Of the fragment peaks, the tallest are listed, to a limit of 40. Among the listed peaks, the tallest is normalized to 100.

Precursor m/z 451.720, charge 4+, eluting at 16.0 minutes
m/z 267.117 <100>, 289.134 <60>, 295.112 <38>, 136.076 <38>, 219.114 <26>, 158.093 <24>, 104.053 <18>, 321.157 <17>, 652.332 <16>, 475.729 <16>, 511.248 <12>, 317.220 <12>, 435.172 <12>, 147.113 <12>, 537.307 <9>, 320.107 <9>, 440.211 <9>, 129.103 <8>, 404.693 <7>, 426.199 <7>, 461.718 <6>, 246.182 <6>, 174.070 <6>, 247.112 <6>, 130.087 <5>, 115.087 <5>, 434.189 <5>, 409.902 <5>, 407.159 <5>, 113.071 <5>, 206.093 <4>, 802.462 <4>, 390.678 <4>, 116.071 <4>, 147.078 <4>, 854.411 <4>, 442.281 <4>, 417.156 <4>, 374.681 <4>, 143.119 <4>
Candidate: VSSPHYHAAAMDGYAVK - high
Formula: C80H118N22O24S; Monoisotopic mass: 1802.8410 Da; Bond coverage: 9 of 16; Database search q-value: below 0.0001; Neutral mass: 1802.851 Da; Stretches of unproven order: V1-H7, G13-Y14
Fragment matches: 104.05 [Imm-M], 129.10 [y1-H2O], 130.09 [y1-NH3], 136.08 [Imm-Y], 147.11 [y1], 246.18 [y2], 317.22 [y3], 404.69 [b7++], 407.16 [int DGYA], 440.21 [b8++], 475.73 [b9++], 511.25 [b10++], 537.31 [y5], 652.33 [y6], 854.41 [y8]

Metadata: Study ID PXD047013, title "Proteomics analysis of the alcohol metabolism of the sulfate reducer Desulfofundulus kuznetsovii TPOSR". The material is from Desulfofundulus sp. TPOSR. The digesting enzyme was trypsin. Instrument: Orbitrap Exploris 480, HCD.